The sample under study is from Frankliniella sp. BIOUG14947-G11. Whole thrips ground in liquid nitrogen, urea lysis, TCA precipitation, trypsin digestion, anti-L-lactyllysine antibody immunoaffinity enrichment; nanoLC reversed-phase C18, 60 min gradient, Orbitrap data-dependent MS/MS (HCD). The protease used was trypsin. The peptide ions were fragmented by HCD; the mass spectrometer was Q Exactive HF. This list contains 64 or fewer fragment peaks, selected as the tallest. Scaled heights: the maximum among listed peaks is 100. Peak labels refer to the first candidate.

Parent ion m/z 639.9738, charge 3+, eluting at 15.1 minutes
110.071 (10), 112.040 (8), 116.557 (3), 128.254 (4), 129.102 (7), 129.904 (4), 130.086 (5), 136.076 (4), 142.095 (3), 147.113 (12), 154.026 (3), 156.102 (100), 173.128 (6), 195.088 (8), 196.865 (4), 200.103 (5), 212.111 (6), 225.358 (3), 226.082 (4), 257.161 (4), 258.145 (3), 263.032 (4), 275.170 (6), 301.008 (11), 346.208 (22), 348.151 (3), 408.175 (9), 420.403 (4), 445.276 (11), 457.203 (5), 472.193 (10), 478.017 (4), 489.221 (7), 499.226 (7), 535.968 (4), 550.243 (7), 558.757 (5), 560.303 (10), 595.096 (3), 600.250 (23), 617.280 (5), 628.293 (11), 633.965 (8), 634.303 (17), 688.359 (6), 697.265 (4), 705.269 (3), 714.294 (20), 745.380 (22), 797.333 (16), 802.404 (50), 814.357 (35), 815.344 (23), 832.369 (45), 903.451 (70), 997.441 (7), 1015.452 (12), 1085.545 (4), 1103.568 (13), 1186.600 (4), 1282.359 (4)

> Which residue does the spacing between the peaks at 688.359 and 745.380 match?
Delta = 57.021; match: glycine (G) (residue mass 57.021).

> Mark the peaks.
m/z 147.113: y1
m/z 275.170: y2
m/z 346.208: y3
m/z 445.276: y4
m/z 560.303: y5
m/z 688.359: y6
m/z 745.380: y7
m/z 802.404: y8
m/z 903.451: y9
m/z 1103.568: y10
m/z 195.088: b2
m/z 472.193: b4
m/z 600.250: b5
m/z 714.294: b6
m/z 815.344: b7
m/z 408.175: b7²⁺
m/z 1015.452: b8
m/z 558.757: b9²⁺
m/z 129.102: y1-H2O
m/z 130.086: y1-NH3
m/z 257.161: y2-H2O
m/z 258.145: y2-NH3
m/z 1186.600: y11-H2O
m/z 697.265: b6-NH3
m/z 797.333: b7-H2O
m/z 997.441: b8-H2O
m/z 499.226: b8-H2O²⁺
m/z 550.243: b9-NH3²⁺
m/z 633.965: precursor-H2O³⁺
m/z 200.103: internal-AQ
m/z 110.071: imm. H
m/z 136.076: imm. Y
m/z 634.303: precursor-H2O³⁺ M+1

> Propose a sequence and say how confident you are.
#1 HGNYQNTK[+72.0211]TGGQDVAQK (prob. 0.90)

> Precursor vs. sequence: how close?
The m/z calculates to 639.9732, so the error is +1.0 ppm.

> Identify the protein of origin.
Basic juvenile hormone-suppressible protein 2-like (LOC113216224, A0A9C6U9M6, Frankliniella occidentalis), residues 27 to 43 (not unique: other genes encoding it, 1).

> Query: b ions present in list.
b2, b4, b5, b6, b7, b8 and b9.